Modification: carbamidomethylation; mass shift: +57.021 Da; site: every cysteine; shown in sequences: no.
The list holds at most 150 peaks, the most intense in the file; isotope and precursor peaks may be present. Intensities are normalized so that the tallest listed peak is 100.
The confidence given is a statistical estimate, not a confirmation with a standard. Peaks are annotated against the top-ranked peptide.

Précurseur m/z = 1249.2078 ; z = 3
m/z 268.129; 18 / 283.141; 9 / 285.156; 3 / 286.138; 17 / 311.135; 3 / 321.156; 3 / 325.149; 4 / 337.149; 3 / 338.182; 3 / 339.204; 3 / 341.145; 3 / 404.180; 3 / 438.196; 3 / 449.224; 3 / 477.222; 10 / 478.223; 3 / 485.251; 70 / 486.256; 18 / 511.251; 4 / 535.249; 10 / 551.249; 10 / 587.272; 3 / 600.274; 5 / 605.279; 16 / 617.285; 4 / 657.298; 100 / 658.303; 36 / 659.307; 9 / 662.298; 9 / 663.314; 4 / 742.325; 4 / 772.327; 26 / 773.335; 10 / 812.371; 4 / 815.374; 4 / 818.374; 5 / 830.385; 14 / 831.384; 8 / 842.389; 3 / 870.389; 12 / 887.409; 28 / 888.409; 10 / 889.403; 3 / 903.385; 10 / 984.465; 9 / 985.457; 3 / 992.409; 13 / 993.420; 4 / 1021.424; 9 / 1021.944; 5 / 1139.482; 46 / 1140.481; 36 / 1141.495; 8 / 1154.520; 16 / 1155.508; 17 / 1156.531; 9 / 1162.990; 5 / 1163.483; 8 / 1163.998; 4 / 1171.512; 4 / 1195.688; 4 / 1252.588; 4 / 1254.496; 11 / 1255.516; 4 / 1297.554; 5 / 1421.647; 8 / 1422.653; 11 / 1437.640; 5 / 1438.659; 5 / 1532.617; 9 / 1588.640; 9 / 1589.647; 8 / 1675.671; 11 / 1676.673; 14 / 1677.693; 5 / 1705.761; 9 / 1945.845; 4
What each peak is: 268.129: internal GPP(+15.99); 283.141: b(3); 321.156: y(2)-NH3; 325.149: internal GPP(+15.99)G; 338.182: y(2); 341.145: internal GP(+15.99)P(+15.99)G; 438.196: internal P(+15.99)GPP(+15.99)G; 449.224: a(5); 477.222: b(5); 478.223: b(5) M+1; 485.251: y(3); 486.256: y(3) M+1; 511.251: internal P(+15.99)PGVSG; 535.249: internal PP(+15.99)GPP(+15.99)G; 587.272: b(6)-H2O; 600.274: y(4); 605.279: b(6); 617.285: b(14)-H2O++; 657.298: y(5); 658.303: y(5) M+1; 659.307: y(5) M+2; 662.298: b(7); 742.325: b(8)-NH3; 772.327: y(6); 773.335: y(6) M+1; 812.371: b(9)-H2O; 815.374: b(18)-H2O++; 830.385: b(9); 831.384: b(9) M+1; 870.389: b(10)-NH3; 887.409: b(10); 888.409: b(10) M+1; 984.465: b(11); 992.409: y(8); 993.420: y(8) M+1; 1021.424: y(19)++; 1139.482: y(9); 1140.481: y(9) M+1; 1154.520: b(13); 1156.531: b(27)-NH3++; 1162.990: y(22)++; 1163.483: y(22)++ M+1; 1254.496: y(10); 1421.647: b(16); 1422.653: b(16) M+1; 1588.640: y(14); 1589.647: y(14) M+1; 1675.671: y(15); 1676.673: y(15) M+1
Hits:
1. GPQGHQGPAGPP(+15.99)GPP(+15.99)GP(+15.99)P(+15.99)GP(+15.99)PGVSGGGYDFGYDGDFYR (very weak)
2. GPQGHQGPAGPP(+15.99)GP(+15.99)PGP(+15.99)P(+15.99)GPP(+15.99)GVSGGGYDFGYDGDFYR (very weak)
3. GPQGHQGPAGPP(+15.99)GP(+15.99)PGPP(+15.99)GP(+15.99)P(+15.99)GVSGGGYDFGYDGDFYR (very weak)
Measured neutral mass: 3744.602 Da

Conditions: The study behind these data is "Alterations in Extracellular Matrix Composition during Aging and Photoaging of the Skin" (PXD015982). The origin of the sample is Homo sapiens. Proteolytic enzyme: trypsin. Instrument | LTQ Orbitrap Velos.